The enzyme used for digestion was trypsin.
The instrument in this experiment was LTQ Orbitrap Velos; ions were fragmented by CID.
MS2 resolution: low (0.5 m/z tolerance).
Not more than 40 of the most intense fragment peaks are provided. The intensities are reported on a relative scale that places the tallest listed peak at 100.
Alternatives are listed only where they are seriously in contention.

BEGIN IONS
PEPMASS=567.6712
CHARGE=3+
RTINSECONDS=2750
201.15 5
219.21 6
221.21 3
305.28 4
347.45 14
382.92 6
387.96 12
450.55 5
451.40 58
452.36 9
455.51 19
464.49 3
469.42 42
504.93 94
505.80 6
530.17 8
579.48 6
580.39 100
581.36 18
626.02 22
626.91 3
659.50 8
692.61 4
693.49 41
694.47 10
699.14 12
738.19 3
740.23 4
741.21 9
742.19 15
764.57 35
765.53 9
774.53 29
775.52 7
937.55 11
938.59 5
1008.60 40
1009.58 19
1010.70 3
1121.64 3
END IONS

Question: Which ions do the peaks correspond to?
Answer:
451.40  y1 +K[+304.2054]
580.39  y2 +E
693.49  y3 +I
347.45  y3++
764.57  y4 +A
382.92  y4++
464.49  y5++ +Y
738.19  y7++ +K[+304.2054]D
530.17  y8+++ +L
659.50  b3 +[+42.0106]-ALK[+304.2054]
774.53  b4 +D
387.96  b4++
937.55  b5 +Y
469.42  b5++
1008.60  b6 +A
504.93  b6++
1121.64  b7 +I
626.02  b8++ +E
455.51  y5-H2O++
452.36  y1 13C
581.36  y2 13C
694.47  y3 13C
765.53  y4 13C
775.52  b4 13C
938.59  b5 13C
1009.58  b6 13C

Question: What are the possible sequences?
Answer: [+42.0106]-ALK[+304.2054]DYAIEK[+304.2054], 99%

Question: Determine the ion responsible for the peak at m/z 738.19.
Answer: Ion y7++ is the peak at m/z 738.19: the last 7 residues (KDYAIEK), charge 2+.

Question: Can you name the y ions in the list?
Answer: y1, y2, y3, y4, y5, y7 and y8.

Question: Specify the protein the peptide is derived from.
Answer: DNA replication licensing factor MCM7 (Mcm7, A6KSS8, Rattus norvegicus), residues 2 to 10.

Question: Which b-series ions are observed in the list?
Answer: b3, b4, b5, b6, b7 and b8.